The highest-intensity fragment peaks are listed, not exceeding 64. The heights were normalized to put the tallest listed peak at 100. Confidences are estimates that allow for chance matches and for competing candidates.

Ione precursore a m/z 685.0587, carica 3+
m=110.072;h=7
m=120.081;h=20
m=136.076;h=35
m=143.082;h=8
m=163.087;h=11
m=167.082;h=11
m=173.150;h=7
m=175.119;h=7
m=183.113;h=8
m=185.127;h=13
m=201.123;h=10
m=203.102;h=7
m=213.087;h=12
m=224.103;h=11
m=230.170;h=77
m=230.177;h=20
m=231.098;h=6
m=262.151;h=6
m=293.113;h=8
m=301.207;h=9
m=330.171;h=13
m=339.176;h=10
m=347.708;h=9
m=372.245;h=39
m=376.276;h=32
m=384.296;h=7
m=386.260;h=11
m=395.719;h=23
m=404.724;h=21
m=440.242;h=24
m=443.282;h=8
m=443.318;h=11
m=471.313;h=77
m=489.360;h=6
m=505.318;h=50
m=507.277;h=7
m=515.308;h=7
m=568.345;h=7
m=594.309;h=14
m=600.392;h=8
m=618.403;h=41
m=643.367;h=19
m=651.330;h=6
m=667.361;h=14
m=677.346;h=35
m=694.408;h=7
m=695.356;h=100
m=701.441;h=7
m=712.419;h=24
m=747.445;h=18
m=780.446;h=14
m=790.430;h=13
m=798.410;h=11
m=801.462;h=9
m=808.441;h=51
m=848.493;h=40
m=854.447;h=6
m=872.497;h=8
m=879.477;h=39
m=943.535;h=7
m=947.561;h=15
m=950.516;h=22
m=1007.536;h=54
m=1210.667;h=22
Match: (+229.16)-YGGSTIAAGVVTEIK(+229.16)E 99%
Theoretical neutral mass: 2052.1509 Da | Intensity explained: 58% | Bond coverage: 12 of 15 | From protein: HBS1-like protein (HBS1L, Q9Y450) | Protein's organism: Homo sapiens | Observed mass: 2052.154 Da | Residues whose order the peaks leave open: Y1-G3, K15-E16
Peak identities: imm. Y at 136.08 | int AA at 143.08 | int VT-H2O at 183.11 | int IA at 185.13 | int VT at 201.12 | int TE-CO at 203.10 | int TE-H2O at 213.09 | whole tag at 230.17 | int TE at 231.10 | y2 at 505.32 | b3 at 507.28 | y7-NH3^2 at 515.31 | b4 at 594.31 | y3-H2O at 600.39 | y3 at 618.40 | a5 at 667.36 | b5-H2O at 677.35 | b5 at 695.36 | int TEIK(+229.16) at 701.44 | y4 at 747.45 | a6 at 780.45 | b6-H2O at 790.43 | b6 at 808.44 | y5 at 848.49 | b7 at 879.48 | y6 at 947.56 | b8 at 950.52 | b9 at 1007.54

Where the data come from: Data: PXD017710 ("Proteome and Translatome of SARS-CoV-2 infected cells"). organism=Homo sapiens. Enzymatic digestion was performed using trypsin. Fragmentation: HCD; instrument: Q Exactive HF.